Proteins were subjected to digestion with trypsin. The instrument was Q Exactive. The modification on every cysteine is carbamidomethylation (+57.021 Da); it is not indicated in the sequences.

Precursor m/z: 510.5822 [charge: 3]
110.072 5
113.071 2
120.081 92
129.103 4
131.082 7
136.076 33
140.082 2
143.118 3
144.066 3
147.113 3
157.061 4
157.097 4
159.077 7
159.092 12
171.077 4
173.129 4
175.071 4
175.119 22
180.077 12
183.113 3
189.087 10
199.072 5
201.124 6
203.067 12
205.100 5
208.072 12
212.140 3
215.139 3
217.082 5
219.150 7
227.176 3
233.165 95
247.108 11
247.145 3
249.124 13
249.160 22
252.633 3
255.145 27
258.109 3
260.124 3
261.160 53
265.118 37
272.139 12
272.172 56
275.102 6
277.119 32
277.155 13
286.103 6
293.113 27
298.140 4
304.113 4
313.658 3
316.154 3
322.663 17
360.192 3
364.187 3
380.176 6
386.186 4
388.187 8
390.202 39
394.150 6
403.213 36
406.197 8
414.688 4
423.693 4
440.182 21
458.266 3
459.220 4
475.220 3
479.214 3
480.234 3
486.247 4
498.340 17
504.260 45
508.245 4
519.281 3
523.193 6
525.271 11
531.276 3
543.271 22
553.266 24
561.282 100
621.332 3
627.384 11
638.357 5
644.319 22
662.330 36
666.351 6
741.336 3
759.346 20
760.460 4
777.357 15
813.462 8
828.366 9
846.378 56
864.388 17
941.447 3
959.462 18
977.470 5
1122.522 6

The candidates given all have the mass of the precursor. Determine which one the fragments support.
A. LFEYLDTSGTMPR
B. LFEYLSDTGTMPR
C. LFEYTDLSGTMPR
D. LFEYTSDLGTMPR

Answer: B
b and y ions matched in the spectrum: 12 for A, 14 for B, 10 for C and 11 for D.

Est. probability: 99%
Ions assigned: 561.282 is y5 | 233.165 is a2 | 120.081 is Imm-F | 846.378 is y8-H2O | 272.172 is y2 | 261.160 is b2 | 504.260 is y4 | 390.202 is b3 | 265.118 is int(EY-CO) | 662.330 is y6 | 403.213 is y3 | 136.076 is Imm-Y | 277.119 is int(FE) | 255.145 is y2-NH3 | 293.113 is int(EY) | 553.266 is b4 | 543.271 is y5-H2O | 644.319 is y6-H2O | 175.119 is y1 | 249.160 is int(YL-CO) | 440.182 is int(FEY) | 759.346 is y7-H2O | 959.462 is y9-H2O | 322.663 is y6-H2O++ | 864.388 is y8 | 777.357 is y7 | 249.124 is int(FE-CO) | 277.155 is int(YL) | 203.067 is int(SD) | 272.139 is y5-H2O++ | 525.271 is a4 | 189.087 is int(DT-CO) | 406.197 is int(EYL) | 388.187 is int(EYL-H2O) | 159.077 is int(TG) | 131.082 is int(TG-CO) | 201.124 is int(LS) | 275.102 is int(EY-H2O) | 380.176 is y7-H2O++ | 666.351 is b5 | 286.103 is int(SDT-H2O) | 1122.522 is y10-H2O | 217.082 is int(DT) | 199.072 is int(DT-H2O) | 638.357 is a5 | 977.470 is y9 | 423.693 is y8-H2O++ | 486.247 is y4-H2O | 173.129 is int(LS-CO) | 298.140 is int(LSD-H2O) | 386.186 is y3-NH3 | 175.071 is int(SD-CO) | 304.113 is int(SDT) | 183.113 is int(LS-H2O) | 364.187 is int(YLS) | 479.214 is int(YLSD) | 480.234 is y9-H2O++ | 252.633 is y4++ | 260.124 is int(TGT) | 316.154 is int(LSD)